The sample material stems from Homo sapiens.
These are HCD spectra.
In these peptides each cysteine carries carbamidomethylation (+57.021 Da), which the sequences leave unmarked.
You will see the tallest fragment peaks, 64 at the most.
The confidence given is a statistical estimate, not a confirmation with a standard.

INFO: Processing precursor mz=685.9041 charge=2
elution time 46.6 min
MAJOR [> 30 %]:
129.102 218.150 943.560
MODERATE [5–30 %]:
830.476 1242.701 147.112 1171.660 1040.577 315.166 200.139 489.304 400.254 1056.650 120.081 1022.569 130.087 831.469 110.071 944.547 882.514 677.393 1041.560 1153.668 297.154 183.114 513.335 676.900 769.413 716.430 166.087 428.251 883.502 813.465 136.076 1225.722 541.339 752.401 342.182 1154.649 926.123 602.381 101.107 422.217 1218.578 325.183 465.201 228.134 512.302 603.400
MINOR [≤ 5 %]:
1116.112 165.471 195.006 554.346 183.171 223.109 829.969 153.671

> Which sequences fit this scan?
KADLINNLGTIAK
ID confidence: 99%

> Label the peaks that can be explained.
[(129.102, "y1-18"), (218.150, "y2"), (943.560, "y9"), (830.476, "y8"), (1242.701, "y12"), (147.112, "y1"), (1171.660, "y11"), (1040.577, "b10"), (315.166, "b3"), (200.139, "b2"), (489.304, "y5"), (400.254, "a4"), (1056.650, "y10"), (1022.569, "b10-18"), (130.087, "y1-17"), (882.514, "b8"), (677.393, "p-17^2"), (1153.668, "b11"), (297.154, "b3-18"), (183.114, "b2-17"), (676.900, "p-18^2"), (769.413, "b7"), (716.430, "y7"), (428.251, "b4"), (541.339, "b5"), (752.401, "b7-17"), (1154.649, "y11-17"), (602.381, "y6"), (101.107, "a1"), (228.134, "internal IN")]

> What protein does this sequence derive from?
Heat shock protein HSP 90-alpha A2 (HSP90AA2P, Q14568), residues 100 to 112; number of other genes with the same peptide: 3.